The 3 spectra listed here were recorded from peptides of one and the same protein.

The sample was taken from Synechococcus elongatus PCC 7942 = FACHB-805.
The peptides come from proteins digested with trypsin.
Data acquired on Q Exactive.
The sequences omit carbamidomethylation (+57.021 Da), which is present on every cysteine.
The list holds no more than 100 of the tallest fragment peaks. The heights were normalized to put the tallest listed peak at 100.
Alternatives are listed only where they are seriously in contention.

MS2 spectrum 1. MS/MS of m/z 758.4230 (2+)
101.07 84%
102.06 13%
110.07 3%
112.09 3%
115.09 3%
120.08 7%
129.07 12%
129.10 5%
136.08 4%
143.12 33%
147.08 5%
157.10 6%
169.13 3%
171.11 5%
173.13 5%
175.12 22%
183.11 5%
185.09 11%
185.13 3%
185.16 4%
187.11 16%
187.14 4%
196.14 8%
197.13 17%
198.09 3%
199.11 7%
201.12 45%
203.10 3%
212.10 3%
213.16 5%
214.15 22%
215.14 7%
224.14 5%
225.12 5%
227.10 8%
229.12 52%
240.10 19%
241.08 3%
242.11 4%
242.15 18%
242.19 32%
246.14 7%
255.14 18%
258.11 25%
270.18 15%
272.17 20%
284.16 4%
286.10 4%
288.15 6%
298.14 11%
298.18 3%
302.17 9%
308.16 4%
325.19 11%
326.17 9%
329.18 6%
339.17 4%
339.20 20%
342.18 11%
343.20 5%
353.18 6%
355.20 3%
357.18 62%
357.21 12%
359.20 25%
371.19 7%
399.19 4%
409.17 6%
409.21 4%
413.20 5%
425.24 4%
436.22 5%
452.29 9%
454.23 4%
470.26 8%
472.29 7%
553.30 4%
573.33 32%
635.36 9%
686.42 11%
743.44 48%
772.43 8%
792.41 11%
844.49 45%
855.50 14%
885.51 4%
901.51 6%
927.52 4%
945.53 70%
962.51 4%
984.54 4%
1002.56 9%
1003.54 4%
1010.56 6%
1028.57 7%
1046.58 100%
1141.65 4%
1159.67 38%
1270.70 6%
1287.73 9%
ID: VEQLTTTGITLSPR (99%)
Explained peaks:
y10+ 1046.58
Q immonium 101.07
y9+ 945.53
b3+ 357.18
b2+ 229.12
y7+ 743.44
a2+ 201.12
y8+ 844.49
y11+ 1159.67
internal GI-CO 143.12
y5+ 573.33
y3+ 359.20
internal EQ 258.11
internal QL-CO 214.15
y1+ 175.12
y2+ 272.17
internal EQ-H2O 240.10
internal QL 242.15
y2-NH3+ 255.14
internal LT-H2O 197.13
E immonium 102.06
y3-NH3+ 342.18
internal QLT-H2O 325.19
y6+ 686.42
internal SP 185.09
y12+ 1287.73
internal TLS 302.17
y12-H2O++ 635.36
b4+ 470.26
y4+ 472.29
internal EQL 371.19
internal LT 215.14
y10-H2O+ 1028.57
internal EQL-H2O 353.18
a3+ 329.18
internal SP-CO 157.10
y12-NH3+ 1270.70
internal GI 171.11
internal QLT 343.20
b3-H2O+ 339.17
b5-H2O+ 553.30
internal TLS-H2O 284.16
y9-H2O+ 927.52
y11-H2O+ 1141.65
internal LT-CO 187.14
internal LSP 298.18
internal TT 203.10
R-NH3 immonium 112.09

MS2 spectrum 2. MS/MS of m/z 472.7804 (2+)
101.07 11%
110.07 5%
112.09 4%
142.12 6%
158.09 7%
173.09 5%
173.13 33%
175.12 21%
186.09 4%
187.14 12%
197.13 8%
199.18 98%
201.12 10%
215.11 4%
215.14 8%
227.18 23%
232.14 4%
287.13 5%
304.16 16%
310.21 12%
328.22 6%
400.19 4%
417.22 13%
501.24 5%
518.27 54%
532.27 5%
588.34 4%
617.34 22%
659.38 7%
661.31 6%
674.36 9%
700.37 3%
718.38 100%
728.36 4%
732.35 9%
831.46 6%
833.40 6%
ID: LITVTGQGR (99%)
Explained peaks:
y7+ 718.38
a2+ 199.18
y5+ 518.27
internal TV-CO 173.13
b2+ 227.18
y6+ 617.34
y1+ 175.12
y4+ 417.22
b3-H2O+ 310.21
Q immonium 101.07
internal TV 201.12
y1-NH3+ 158.09
b3+ 328.22
y8+ 831.46
y5-NH3+ 501.24
internal TGQ 287.13
y4-NH3+ 400.19
y2+ 232.14
R-NH3 immonium 112.09
internal GQ 186.09
y2-NH3+ 215.11
y7-H2O+ 700.37
Likely also present: LTAELDER, charge 2, m/z 473.75; its peaks: b2+ 215.14, y2+ 304.16, y4+ 532.27, y5+ 661.31, y6+ 732.35, y7+ 833.40

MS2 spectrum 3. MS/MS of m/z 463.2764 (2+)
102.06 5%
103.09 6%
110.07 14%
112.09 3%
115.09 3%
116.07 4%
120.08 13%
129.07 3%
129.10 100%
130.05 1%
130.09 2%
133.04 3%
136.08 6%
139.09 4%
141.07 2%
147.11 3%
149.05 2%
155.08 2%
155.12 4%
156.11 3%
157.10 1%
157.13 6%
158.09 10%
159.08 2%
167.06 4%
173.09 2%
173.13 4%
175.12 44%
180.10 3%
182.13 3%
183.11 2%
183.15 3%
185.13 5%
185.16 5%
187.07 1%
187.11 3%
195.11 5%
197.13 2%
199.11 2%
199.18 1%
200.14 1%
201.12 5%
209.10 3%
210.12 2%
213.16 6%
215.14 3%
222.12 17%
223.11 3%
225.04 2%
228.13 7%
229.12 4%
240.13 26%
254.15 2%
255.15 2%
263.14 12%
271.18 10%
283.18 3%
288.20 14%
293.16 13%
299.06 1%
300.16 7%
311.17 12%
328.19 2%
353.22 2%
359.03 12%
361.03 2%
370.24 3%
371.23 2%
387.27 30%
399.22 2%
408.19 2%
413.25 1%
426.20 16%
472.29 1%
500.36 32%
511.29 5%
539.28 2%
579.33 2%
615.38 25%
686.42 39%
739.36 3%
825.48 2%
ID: [Gln->pyro-Glu]-QKADIVLR (99%)
Explained peaks:
y1+ 175.12
y6+ 686.42
y4+ 500.36
y3+ 387.27
b2+ 240.13
y5+ 615.38
b2-H2O+ 222.12
b4+ 426.20
y2+ 288.20
b3-H2O+ 293.16
b3+ 311.17
y1-NH3+ 158.09
y2-NH3+ 271.18
internal ADI 300.16
internal IV 213.16
a5+ 511.29
internal IV-CO 185.16
internal DI-CO 201.12
internal DI 229.12
a3+ 283.18
b2-NH3+ 223.11
R-NH3 immonium 112.09
y3-NH3+ 370.24
b5+ 539.28
internal DIV 328.19
internal ADIV 399.22
internal AD-CO 159.08
b4-H2O+ 408.19
internal AD 187.07
internal KA 200.14

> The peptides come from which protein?
Outer membrane protein (Synpcc7942_0620, Q31QL7).

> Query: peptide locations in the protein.
LITVTGQGR (34-42), VEQLTTTGITLSPR (86-99), QKADIVLR (171-178).

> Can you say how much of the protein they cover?
Coverage 13% (31/234 residues).